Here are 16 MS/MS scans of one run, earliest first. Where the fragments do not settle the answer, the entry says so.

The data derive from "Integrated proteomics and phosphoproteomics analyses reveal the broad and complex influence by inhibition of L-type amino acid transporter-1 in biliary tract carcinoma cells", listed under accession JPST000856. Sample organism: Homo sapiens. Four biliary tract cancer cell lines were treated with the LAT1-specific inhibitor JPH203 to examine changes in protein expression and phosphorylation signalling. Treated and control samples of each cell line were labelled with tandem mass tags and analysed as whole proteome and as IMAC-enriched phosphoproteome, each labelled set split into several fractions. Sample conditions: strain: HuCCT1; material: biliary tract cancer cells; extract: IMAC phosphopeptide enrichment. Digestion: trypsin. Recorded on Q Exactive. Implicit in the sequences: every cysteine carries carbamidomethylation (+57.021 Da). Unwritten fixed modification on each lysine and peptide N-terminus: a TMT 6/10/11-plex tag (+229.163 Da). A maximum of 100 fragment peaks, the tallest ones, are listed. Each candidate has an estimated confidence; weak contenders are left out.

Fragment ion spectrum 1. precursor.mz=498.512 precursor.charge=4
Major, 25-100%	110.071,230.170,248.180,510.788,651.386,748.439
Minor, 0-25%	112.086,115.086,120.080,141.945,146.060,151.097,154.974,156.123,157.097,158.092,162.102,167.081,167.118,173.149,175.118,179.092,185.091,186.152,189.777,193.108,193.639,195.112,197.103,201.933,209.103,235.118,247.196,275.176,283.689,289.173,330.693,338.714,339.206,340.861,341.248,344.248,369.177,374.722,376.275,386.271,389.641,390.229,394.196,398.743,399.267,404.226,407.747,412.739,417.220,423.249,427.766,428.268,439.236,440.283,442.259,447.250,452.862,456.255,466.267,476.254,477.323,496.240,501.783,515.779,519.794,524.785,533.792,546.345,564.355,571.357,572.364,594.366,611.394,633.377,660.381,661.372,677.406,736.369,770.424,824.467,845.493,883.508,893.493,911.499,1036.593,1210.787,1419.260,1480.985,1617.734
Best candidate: RAHT[+79.9663]FSHPPSSTK
ID confidence: 0.99
Intensity explained: 59% | Observed mass: 1990.019 Da | Residues the ladder does not order: A2-H3, T4-H7
Matched peaks:
  110.07 imm(H)
  651.39 y4
  748.44 y5
  230.17 intact tag
  564.36 y3
  339.21 b4-H3PO4++
  376.28 y1
  456.26 b6-H3PO4++
  477.32 y2
  374.72 y5++
  423.25 y6++
  524.79 b7-H3PO4++
  412.74 b5-H3PO4++
  157.10 int. PS-CO
  185.09 int. PS
  677.41 b4-H3PO4
  195.11 int. PP
  289.17 b3-NH3++
  120.08 imm(F)
  633.38 y4-H2O
  386.27 b1
  594.37 b3
  496.24 b6-H2O++
  824.47 b5-H3PO4
  845.49 y6
  546.35 y3-H2O
  235.12 int. HP
  193.64 b1++
  112.09 imm(R-NH3)
  209.10 int. AH
  911.50 b6-H3PO4
  167.12 int. PP-CO
  369.18 int. PPSS
  167.08 int. PS-H2O
  440.28 b2-NH3

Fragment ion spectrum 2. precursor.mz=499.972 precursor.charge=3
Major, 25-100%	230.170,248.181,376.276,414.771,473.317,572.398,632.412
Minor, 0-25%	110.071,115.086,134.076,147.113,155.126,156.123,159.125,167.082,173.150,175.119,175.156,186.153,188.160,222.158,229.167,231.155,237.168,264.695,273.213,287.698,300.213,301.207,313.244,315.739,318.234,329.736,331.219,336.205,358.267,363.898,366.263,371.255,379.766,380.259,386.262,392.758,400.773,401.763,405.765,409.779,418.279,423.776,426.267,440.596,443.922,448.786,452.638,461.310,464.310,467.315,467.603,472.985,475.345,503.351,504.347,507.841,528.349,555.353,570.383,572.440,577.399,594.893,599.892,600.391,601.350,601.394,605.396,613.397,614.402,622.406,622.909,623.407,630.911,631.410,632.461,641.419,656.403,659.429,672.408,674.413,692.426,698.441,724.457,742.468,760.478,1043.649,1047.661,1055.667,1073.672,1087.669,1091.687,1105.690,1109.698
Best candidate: AKT[+79.9663]SPVK
ID confidence: 0.60
Competing matches: AKTS[+79.9663]PVK, probability 0.40
Localization is not certain.
Observed mass: 1496.894 Da
Matched peaks for the leading candidate:
  230.17 intact tag
  376.28 y1
  572.40 y3
  414.77 b4-H3PO4++
  467.32 precursor-H3PO4+++
  301.21 b1
  475.35 y2
  641.42 y4-H2O
  371.26 b3-H3PO4++
  273.21 a1
  329.74 b2++
  659.43 y4
  358.27 y1-H2O
  742.47 y5-H3PO4

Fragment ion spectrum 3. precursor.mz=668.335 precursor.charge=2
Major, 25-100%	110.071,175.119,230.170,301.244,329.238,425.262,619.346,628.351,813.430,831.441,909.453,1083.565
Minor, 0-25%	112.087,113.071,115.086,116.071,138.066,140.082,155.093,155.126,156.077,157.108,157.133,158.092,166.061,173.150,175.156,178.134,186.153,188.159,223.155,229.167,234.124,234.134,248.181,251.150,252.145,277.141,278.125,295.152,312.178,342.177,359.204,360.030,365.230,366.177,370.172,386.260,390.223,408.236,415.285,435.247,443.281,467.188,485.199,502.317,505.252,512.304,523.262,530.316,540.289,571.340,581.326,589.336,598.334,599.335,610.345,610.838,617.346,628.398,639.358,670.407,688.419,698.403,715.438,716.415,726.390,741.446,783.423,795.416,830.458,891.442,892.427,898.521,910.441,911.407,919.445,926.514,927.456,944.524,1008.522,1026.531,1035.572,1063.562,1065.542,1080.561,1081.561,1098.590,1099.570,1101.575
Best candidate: VGGS[+79.9663]SVDLHR
ID confidence: 0.75
Competing matches: VGGSS[+79.9663]VDLHR, probability 0.25
Localization is not certain.
Observed mass: 1334.655 Da
Matched peaks for the leading candidate:
  230.17 intact tag
  175.12 y1
  813.43 b7-H3PO4
  110.07 imm(H)
  425.26 y3
  619.35 precursor-H3PO4++
  301.24 a1
  329.24 b1
  909.45 y9-H3PO4
  295.15 y2-NH3
  251.15 int. LH
  312.18 y2
  599.34 b5-H3PO4
  158.09 y1-NH3
  926.51 b8-H3PO4
  443.28 b3
  512.30 b4-H3PO4
  386.26 b2
  540.29 y4
  795.42 y7-H3PO4
  112.09 imm(R-NH3)
  408.24 y3-NH3
  726.39 y6
  157.11 y1-H2O
  223.16 int. LH-CO
  523.26 y4-NH3
  698.40 b6-H3PO4
  911.41 b7
  366.18 int. DLH
  415.29 a3
  639.36 y5

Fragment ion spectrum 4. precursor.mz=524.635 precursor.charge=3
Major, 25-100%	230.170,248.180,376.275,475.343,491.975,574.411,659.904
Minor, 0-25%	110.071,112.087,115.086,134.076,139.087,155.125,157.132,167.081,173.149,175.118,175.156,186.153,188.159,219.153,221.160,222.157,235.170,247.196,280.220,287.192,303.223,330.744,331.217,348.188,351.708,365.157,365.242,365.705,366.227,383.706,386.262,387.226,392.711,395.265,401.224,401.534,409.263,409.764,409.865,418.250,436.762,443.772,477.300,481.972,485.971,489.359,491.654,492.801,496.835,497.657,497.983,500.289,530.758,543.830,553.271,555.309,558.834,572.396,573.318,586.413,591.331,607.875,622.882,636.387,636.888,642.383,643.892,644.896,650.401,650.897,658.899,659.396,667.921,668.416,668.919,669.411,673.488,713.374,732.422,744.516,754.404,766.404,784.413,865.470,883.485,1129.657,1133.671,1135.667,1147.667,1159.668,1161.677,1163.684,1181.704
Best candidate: TSS[+79.9663]SRAVVVK
ID confidence: 0.50
Competing matches: TSSS[+79.9663]RAVVVK, probability 0.45; TS[+79.9663]SSRAVVVK, probability 0.05
Localization is not certain.
Observed mass: 1570.883 Da
Matched peaks for the leading candidate:
  230.17 intact tag
  376.28 y1
  491.98 precursor-H3PO4+++
  475.34 y2
  574.41 y3
  744.52 y5
  365.71 b5-H3PO4++
  331.22 b1
  112.09 imm(R-NH3)
  303.22 a1
  401.22 b6-H3PO4++
  500.29 b8-H3PO4++
  418.25 b2

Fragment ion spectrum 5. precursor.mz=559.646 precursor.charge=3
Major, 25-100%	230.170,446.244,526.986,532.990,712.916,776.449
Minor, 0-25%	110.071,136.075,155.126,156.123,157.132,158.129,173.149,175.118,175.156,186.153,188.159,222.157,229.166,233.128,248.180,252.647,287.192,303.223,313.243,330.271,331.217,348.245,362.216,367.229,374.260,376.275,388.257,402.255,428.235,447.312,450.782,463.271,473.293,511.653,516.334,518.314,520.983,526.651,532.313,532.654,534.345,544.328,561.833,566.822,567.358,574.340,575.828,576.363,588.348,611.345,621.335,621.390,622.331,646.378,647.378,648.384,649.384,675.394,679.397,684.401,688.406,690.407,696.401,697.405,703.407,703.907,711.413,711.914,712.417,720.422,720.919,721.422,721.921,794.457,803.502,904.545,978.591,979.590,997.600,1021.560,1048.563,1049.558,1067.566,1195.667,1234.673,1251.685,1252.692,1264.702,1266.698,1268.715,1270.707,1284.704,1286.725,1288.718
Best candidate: TDKPYS[+79.9663]AK
ID confidence: 0.99
Intensity explained: 40% | Observed mass: 1675.916 Da | Residues the ladder does not order: none
Matched peaks:
  230.17 intact tag
  446.24 b2
  526.99 precursor-H3PO4+++
  776.45 y5-H3PO4
  376.28 y1
  567.36 y6-H3PO4++
  516.33 y3-H3PO4
  447.31 y2
  402.26 b3++
  331.22 b1
  679.40 y4-H3PO4
  566.82 b6-H3PO4++
  303.22 a1
  532.31 b5++
  136.08 imm(Y)
  428.24 b2-H2O
  450.78 b4++
  803.50 b3

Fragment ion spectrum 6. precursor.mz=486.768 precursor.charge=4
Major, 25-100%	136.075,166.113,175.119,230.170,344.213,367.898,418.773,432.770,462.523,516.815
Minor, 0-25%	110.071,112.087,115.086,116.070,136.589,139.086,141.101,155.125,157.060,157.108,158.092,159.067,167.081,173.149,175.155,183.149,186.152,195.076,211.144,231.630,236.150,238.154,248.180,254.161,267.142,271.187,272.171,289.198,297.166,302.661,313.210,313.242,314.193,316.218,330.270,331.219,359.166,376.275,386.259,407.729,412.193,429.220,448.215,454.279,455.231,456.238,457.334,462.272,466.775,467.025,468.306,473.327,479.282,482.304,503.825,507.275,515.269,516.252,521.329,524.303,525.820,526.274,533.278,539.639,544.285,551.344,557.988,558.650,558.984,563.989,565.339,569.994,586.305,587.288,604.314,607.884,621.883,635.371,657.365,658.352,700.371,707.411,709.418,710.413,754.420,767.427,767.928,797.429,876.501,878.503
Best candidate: NYKVS[+79.9663]PLASDRR
ID confidence: 0.99
Intensity explained: 59% | Observed mass: 1943.043 Da | Residues the ladder does not order: P6-L7, S9-D10
Matched peaks:
  230.17 intact tag
  432.77 b3++
  175.12 y1
  166.11 y2++
  344.21 b1
  516.82 b5-H3PO4++
  136.08 imm(Y)
  462.52 precursor-H3PO4++++ isotope
  462.27 precursor-H3PO4++++
  314.19 y2-NH3
  331.22 y2
  587.29 y5-NH3
  407.73 y7++
  507.28 b2
  112.09 imm(R-NH3)
  482.30 b4++
  516.25 y4-NH3
  183.15 int. PL-CO
  586.31 y5-H2O
  700.37 y6-NH3
  158.09 y1-NH3
  479.28 a2
  302.66 y5++
  316.22 a1
  515.27 y4-H2O
  457.33 int. KV
  565.34 b6-H3PO4++
  604.31 y5
  157.11 y1-H2O
  211.14 int. PL
  267.14 y4++
  621.88 b7-H3PO4++
  313.21 y2-H2O
  429.22 y3-NH3
  521.33 int. YK
  359.17 int. SDR
  533.28 y4
  797.43 y7-NH3

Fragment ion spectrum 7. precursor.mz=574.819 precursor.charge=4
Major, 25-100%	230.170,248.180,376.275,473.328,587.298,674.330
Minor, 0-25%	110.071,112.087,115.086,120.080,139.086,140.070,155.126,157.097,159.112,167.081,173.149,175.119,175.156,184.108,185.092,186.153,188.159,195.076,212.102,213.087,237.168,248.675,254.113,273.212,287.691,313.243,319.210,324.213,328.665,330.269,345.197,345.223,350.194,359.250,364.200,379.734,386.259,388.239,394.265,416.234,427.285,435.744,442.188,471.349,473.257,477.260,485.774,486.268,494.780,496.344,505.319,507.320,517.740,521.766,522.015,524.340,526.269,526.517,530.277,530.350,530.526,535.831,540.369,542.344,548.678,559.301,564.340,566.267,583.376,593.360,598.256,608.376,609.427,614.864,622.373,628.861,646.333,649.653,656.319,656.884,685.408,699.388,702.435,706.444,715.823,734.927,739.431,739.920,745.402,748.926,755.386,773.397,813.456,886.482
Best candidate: DAGGGSVLKS[+79.9663]PSQTPK
ID confidence: 0.95
Intensity explained: 61% | Observed mass: 2295.247 Da | Residues the ladder does not order: S10-S12
Matched peaks:
  473.33 y2
  230.17 intact tag
  376.28 y1
  674.33 b6
  587.30 b5
  656.32 b6-H2O
  471.35 int. LK
  773.40 b7
  237.17 y2++
  646.33 a6
  345.20 b1
  656.88 b10-H3PO4++
  530.28 b4
  167.08 int. PS-H2O
  473.26 b3
  745.40 a7
  622.37 b9++
  416.23 b2
  748.93 b12-H3PO4++
  755.39 b7-H2O
  886.48 b8
  559.30 a5
  185.09 int. PS
  388.24 a2
  157.10 int. PS-CO
  685.41 y4-NH3
  702.44 y4
  287.69 y3++
  359.25 y1-NH3

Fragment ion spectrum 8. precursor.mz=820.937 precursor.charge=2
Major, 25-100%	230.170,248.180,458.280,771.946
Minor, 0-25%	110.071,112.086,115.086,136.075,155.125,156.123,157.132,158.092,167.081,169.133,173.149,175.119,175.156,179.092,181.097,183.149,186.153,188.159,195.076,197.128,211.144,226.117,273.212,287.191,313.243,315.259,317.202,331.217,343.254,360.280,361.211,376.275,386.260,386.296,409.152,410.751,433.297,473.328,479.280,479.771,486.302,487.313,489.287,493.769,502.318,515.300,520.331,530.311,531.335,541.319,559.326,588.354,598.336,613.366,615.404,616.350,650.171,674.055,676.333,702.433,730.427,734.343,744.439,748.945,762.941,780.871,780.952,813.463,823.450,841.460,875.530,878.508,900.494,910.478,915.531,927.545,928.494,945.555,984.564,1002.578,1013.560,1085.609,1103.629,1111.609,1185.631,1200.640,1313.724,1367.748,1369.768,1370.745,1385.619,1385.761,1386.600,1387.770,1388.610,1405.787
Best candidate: LDTGPQSLS[+79.9663]GK
ID confidence: 0.95
Intensity explained: 53% | Observed mass: 1639.859 Da | Residues the ladder does not order: P5-Q6, L8-S9
Matched peaks:
  230.17 intact tag
  771.95 precursor-H3PO4++
  458.28 b2
  376.28 y1
  616.35 b4
  343.25 b1
  702.43 y5-H3PO4
  315.26 a1
  1085.61 y9-H3PO4
  927.55 y7-H3PO4
  841.46 b6
  433.30 y2
  813.46 a6
  559.33 b3
  984.56 y8-H3PO4
  502.32 y3-H3PO4
  615.40 y4-H3PO4
  1200.64 y10-H3PO4
  531.34 a3
  928.49 b7
  541.32 b3-H2O
  910.48 b7-H2O
  598.34 b4-H2O
  900.49 a7
  588.35 a4
  823.45 b6-H2O

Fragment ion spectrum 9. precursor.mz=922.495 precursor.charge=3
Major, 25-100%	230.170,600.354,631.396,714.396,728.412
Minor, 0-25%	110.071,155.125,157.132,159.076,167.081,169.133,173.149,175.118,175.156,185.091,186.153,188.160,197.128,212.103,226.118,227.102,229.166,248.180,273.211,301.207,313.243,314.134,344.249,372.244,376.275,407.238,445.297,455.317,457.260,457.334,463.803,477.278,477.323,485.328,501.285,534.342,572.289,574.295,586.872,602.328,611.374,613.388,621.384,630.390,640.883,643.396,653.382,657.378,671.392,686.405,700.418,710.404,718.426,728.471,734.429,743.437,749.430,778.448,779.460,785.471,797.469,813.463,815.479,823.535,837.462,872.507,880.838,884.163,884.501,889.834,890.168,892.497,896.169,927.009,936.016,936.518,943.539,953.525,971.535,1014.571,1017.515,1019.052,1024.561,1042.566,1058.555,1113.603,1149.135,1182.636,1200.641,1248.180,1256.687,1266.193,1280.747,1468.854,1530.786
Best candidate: AALDGGVASAASPES[+79.9663]KPSPGTK
ID confidence: 0.85
Competing matches: AALDGGVASAAS[+79.9663]PESKPSPGTK, probability 0.15
Localization is not certain.
Intensity explained: 68% | Observed mass: 2764.463 Da | Residues the ladder does not order: P13-S15
Matched peaks for the leading candidate:
  230.17 intact tag
  600.35 b4
  631.40 y4
  714.40 b6
  372.24 b2
  797.47 y6-H2O
  301.21 b1
  813.46 b7
  376.28 y1
  273.21 a1
  884.50 b8
  485.33 b3
  344.25 a2
  890.17 precursor-H3PO4+++ isotope
  785.47 a7
  815.48 y6
  971.54 b9
  1042.57 b10
  1113.60 b11
  734.43 y10-H3PO4++
  1200.64 b12
  477.32 y2
  657.38 b5
  889.83 precursor-H3PO4+++
  1024.56 b10-H2O
  953.53 b9-H2O
  1182.64 b12-H2O
  613.39 y4-H2O
  1019.05 b18-H3PO4++
  457.33 a3
  621.38 y8-H3PO4++
  167.08 int. SP-H2O
  185.09 int. SP
  700.42 y5-H2O
  927.01 b16-H3PO4++
  159.08 int. AS
  943.54 a9
  455.32 int. KP
  1014.57 a10
  686.41 a6
  534.34 y3
  227.10 int. PE
  314.13 int. SPE
  892.50 y14-H3PO4++
  718.43 y5
  586.87 y7++

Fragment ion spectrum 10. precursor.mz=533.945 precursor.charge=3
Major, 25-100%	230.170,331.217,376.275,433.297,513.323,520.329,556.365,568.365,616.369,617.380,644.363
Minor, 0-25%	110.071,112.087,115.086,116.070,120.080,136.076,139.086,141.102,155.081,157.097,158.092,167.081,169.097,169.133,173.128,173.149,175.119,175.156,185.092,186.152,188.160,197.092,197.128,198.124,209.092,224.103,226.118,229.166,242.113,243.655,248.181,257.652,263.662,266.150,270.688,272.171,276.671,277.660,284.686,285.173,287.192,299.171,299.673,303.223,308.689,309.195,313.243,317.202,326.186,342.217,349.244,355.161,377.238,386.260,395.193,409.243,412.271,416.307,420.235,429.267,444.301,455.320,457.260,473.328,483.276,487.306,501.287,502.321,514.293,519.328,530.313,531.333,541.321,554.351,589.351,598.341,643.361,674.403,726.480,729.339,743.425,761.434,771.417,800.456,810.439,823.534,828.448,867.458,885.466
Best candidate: TLS[+79.9663]MPSGPSGK
ID confidence: 0.95
Intensity explained: 57% | Observed mass: 1598.813 Da | Residues the ladder does not order: S3-P5
Matched peaks:
  520.33 y3
  230.17 intact tag
  644.36 b4-H3PO4
  513.32 b3-H3PO4
  433.30 y2
  617.38 y4
  376.28 y1
  331.22 b1
  674.40 y5
  157.10 int. PS-CO
  444.30 b2
  501.29 precursor-H3PO4+++
  761.43 y6
  167.08 int. PS-H2O
  309.20 y4++
  155.08 int. GP
  224.10 int. PSG-H2O
  828.45 b6-H3PO4
  885.47 b7-H3PO4
  185.09 int. PS
  743.43 y6-H2O
  502.32 y3-H2O
  416.31 a2
  303.22 a1
  242.11 int. PSG

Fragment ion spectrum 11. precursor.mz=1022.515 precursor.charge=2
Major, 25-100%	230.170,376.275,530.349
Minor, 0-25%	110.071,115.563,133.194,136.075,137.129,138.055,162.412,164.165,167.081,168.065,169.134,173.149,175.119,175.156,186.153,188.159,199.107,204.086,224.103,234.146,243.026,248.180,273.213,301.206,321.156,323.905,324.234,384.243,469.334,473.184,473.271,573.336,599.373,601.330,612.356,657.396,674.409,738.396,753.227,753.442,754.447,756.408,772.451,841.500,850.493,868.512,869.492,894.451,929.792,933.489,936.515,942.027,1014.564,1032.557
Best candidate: AM[+15.9949]LDSGIYPPGS[+79.9663]PGK
ID confidence: 0.85
Competing matches: AM[+15.9949]LDSGIY[+79.9663]PPGSPGK, probability 0.10
Localization is not certain.
Intensity explained: 52% | Observed mass: 2043.015 Da | Residues the ladder does not order: M2-I7, Y8-S12, P13-G14
Matched peaks for the leading candidate:
  230.17 intact tag
  530.35 y3
  376.28 y1
  850.49 y7-H3PO4
  756.41 b6-CH4SO
  869.49 b7-CH4SO
  612.36 b4-CH4SO
  301.21 b1
  599.37 y4-H3PO4
  273.21 a1
  1032.56 b8-CH4SO
  753.44 y6-H3PO4
  136.08 imm(Y)
  384.24 b2-CH4SO
  933.49 b7

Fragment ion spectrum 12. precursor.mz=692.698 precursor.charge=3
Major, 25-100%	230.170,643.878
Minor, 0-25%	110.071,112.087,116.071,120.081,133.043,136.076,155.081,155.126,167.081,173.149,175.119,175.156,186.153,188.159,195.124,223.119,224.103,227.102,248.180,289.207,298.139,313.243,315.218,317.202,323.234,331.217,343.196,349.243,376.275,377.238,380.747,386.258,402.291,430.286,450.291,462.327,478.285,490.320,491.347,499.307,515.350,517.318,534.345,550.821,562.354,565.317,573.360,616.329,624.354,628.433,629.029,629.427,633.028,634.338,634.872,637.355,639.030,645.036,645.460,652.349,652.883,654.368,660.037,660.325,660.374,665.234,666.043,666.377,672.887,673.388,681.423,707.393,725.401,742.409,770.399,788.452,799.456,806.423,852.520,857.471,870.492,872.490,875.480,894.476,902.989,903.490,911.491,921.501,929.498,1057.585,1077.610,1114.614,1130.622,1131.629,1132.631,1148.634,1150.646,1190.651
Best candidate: FTSS[+79.9663]PGLSTEDLKR
ID confidence: 0.90
Intensity explained: 37% | Observed mass: 2075.072 Da | Residues the ladder does not order: G6-L7, S8-E10, L12-K13
Matched peaks:
  230.17 intact tag
  377.24 b1
  349.24 a1
  634.34 b4-H3PO4
  175.12 y1
  323.23 y3++
  120.08 imm(F)
  673.39 y10++ isotope
  672.89 y10++
  660.37 precursor-H3PO4+++ isotope
  478.29 b2
  645.46 y3
  1077.61 y7
  515.35 y2-NH3
  660.04 precursor-H3PO4+++
  450.29 a2
  565.32 b3
  707.39 y11-H3PO4++
  624.35 y9++
  628.43 y3-NH3
  380.75 y4++
  112.09 imm(R-NH3)

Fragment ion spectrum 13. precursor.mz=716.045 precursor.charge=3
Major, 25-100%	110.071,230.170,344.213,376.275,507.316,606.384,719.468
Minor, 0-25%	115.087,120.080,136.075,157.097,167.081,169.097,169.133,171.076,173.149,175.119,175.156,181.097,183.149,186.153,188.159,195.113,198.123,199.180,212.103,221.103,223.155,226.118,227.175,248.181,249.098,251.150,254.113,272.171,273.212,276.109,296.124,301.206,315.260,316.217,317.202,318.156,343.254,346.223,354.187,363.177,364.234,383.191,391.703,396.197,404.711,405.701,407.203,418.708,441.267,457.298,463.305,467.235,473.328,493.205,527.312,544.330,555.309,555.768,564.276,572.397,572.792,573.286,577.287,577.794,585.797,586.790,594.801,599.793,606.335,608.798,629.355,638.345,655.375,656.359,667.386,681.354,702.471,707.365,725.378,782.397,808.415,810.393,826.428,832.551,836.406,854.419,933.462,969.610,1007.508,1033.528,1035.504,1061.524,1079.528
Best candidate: NPNTS[+79.9663]EPQHLLVMK
ID confidence: 0.90
Competing matches: NPNT[+79.9663]SEPQHLLVMK, probability 0.05
Localization is not certain.
Intensity explained: 62% | Observed mass: 2145.113 Da | Residues the ladder does not order: S5-Q8
Matched peaks for the leading candidate:
  110.07 imm(H)
  230.17 intact tag
  719.47 y4
  376.28 y1
  507.32 y2
  344.21 b1
  606.38 y3
  832.55 y5
  555.31 b3
  854.42 b6-H3PO4
  223.16 int. HL-CO
  226.12 int. PQ
  251.15 int. HL
  1079.53 b8-H3PO4
  316.22 a1
  608.80 b9-H3PO4++
  725.38 b5-H3PO4
  527.31 a3
  969.61 y6
  441.27 b2
  364.23 int. HLL
  656.36 b4
  463.31 int. HLLV
  363.18 int. PQH
  212.10 int. PN
  198.12 int. PQ-CO
  199.18 int. LL-CO
  227.18 int. LL
  638.35 b4-H2O

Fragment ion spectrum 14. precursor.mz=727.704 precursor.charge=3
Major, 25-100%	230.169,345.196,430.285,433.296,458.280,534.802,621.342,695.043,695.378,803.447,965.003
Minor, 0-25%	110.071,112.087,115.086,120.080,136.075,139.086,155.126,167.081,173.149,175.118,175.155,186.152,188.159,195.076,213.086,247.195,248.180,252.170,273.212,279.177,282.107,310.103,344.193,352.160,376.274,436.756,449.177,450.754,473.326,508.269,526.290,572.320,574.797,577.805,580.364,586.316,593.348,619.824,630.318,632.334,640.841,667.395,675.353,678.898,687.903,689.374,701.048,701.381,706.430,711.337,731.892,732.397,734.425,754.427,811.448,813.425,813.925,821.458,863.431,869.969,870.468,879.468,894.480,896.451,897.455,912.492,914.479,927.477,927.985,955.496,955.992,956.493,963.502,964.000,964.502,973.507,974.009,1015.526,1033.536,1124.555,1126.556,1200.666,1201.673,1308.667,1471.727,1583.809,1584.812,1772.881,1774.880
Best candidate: DIYLS[+79.9663]PDRTGSSFGK
ID confidence: 0.99
Intensity explained: 62% | Observed mass: 2180.090 Da | Residues the ladder does not order: P6-D7
Matched peaks:
  345.20 b1
  230.17 intact tag
  695.38 precursor-H3PO4+++ isotope
  621.34 b3
  458.28 b2
  433.30 y2
  430.29 a2
  534.80 y8++
  695.04 precursor-H3PO4+++
  803.45 b5-H3PO4
  640.84 y10++
  580.36 y3
  811.45 y6
  376.27 y1
  912.49 y7
  870.47 y14-H3PO4++ isotope
  667.40 y4
  734.43 b4
  869.97 y14-H3PO4++
  593.35 a3
  136.08 imm(Y)
  1015.53 b7-H3PO4
  754.43 y5
  120.08 imm(F)
  813.93 y13-H3PO4++ isotope
  112.09 imm(R-NH3)
  732.40 y12-H3PO4++ isotope
  586.32 b8-H3PO4++
  526.29 y8-NH3++
  731.89 y12-H3PO4++
  813.43 y13-H3PO4++
  706.43 a4
  675.35 y11-H3PO4++
  632.33 y10-NH3++
  894.48 y7-H2O
  213.09 int. PD

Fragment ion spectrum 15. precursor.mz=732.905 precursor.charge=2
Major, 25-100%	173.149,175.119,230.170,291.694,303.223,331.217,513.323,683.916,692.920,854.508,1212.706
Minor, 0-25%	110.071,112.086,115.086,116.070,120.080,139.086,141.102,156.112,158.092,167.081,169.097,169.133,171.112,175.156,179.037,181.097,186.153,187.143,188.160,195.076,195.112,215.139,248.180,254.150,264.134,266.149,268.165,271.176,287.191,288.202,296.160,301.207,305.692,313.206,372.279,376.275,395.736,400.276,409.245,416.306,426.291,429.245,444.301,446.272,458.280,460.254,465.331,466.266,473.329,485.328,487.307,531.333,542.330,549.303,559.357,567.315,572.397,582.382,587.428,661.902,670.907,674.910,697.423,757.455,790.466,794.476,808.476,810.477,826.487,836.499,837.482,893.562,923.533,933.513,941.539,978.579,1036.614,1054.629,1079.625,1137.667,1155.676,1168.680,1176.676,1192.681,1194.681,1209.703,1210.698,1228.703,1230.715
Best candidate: TIS[+79.9663]PPTLGTLR
ID confidence: 0.99
Intensity explained: 48% | Observed mass: 1463.795 Da | Residues the ladder does not order: P5-T6, G8-T9
Matched peaks:
  230.17 intact tag
  513.32 b3-H3PO4
  854.51 y8
  331.22 b1
  683.92 precursor-H3PO4++
  175.12 y1
  303.22 a1
  444.30 b2
  837.48 y8-NH3
  416.31 a2
  757.46 y7
  1036.61 y10-H3PO4
  808.48 b6-H3PO4
  923.53 y9-H3PO4
  836.50 y8-H2O
  446.27 y4
  271.18 y2-NH3
  158.09 y1-NH3
  409.25 int. PPTL
  559.36 y5
  296.16 int. PPT
  429.25 y4-NH3
  426.29 b2-H2O
  112.09 imm(R-NH3)
  542.33 y5-NH3
  567.32 int. PPTLGT
  288.20 y2
  1079.63 b9-H3PO4
  978.58 b8-H3PO4
  466.27 int. PPTLG

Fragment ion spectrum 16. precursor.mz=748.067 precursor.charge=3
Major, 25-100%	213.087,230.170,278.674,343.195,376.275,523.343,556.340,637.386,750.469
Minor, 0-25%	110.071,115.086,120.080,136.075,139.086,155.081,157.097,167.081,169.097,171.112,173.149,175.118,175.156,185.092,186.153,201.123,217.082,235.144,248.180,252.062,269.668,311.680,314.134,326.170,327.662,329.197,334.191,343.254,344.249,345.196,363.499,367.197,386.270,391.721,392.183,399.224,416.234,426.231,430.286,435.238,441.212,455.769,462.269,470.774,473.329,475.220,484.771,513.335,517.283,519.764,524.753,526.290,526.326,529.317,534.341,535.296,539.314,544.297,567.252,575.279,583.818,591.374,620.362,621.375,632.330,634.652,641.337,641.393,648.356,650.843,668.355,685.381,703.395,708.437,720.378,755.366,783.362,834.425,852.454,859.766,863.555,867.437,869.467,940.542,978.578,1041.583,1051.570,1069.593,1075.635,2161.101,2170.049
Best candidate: RST[+79.9663]EPSVTPDLLNFK
ID confidence: 0.70
Competing matches: RS[+79.9663]TEPSVTPDLLNFK, probability 0.25
Localization is not certain.
Observed mass: 2241.179 Da
Matched peaks for the leading candidate:
  230.17 intact tag
  376.28 y1
  637.39 y3
  278.67 b3-H3PO4++
  213.09 int. PD
  343.20 b4-H3PO4++
  523.34 y2
  556.34 b3-H3PO4
  750.47 y4
  326.17 int. PDL
  185.09 int. PS
  575.28 b8-H2O++
  685.38 b4-H3PO4
  120.08 imm(F)
  1075.64 y7
  167.08 int. PS-H2O
  641.34 b10-H3PO4++
  314.13 int. EPS
  535.30 b8-H3PO4++
  475.22 b6-H2O++
  620.36 y3-NH3
  869.47 b6-H3PO4
  978.58 y6
  435.24 b6-H3PO4++
  392.18 b4++
  391.72 b5-H3PO4++
  863.56 y5
  484.77 b7-H3PO4++
  783.36 b4
  327.66 b3++
  201.12 int. VT
  157.10 int. PS-CO
  386.27 b1
  755.37 a4
  583.82 b9-H3PO4++
  529.32 y7-H2O++
  524.75 b7-H2O++